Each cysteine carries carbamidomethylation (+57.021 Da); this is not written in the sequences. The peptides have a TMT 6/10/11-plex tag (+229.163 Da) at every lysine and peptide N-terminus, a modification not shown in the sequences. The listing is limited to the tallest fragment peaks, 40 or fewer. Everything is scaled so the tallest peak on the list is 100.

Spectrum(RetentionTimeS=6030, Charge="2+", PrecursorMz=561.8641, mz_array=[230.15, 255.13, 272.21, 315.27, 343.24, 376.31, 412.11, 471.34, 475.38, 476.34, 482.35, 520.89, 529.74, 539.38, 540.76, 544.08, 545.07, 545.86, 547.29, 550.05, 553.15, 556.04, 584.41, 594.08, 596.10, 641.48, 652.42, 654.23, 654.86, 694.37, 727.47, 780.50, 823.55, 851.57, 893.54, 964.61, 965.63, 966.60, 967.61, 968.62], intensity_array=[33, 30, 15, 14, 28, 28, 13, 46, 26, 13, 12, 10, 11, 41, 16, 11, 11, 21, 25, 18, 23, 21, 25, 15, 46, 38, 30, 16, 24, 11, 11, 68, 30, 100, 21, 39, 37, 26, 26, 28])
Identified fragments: 272.21 [y2 +PR], 482.35 [y4 +PI], 539.38 [y5 +G], 652.42 [y6 +I], 780.50 [y7 +Q], 343.24 [b1 +L], 471.34 [b2 +Q], 584.41 [b3 +I], 641.48 [b4 +G], 851.57 [b6 +PI], 255.13 [y2-17], 315.27 [a1], 553.15 [p-18^2]
Ranking:
1. LQIGPIPR (confidence 99%)
Precursor mass error: +1.1 ppm; Bond coverage: 5 of 7; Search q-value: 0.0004; Species: Homo sapiens

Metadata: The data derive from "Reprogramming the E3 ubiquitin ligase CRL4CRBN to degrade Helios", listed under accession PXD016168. Biological source: Homo sapiens. Sample details: run type: fraction series; strain: Jurkat; material: cells; health: T-cell acute lymphoblastic leukemia cell line; time: 4 hours; tmt channels: vehicle (DMSO) x3, ALV1 1 µM, ALV2 1 µM; fraction: 7. Proteins were subjected to digestion with trypsin. Fragmentation by CID; spectra measured on Orbitrap Fusion Lumos. Low-resolution MS/MS; allow 0.5 m/z on fragment masses.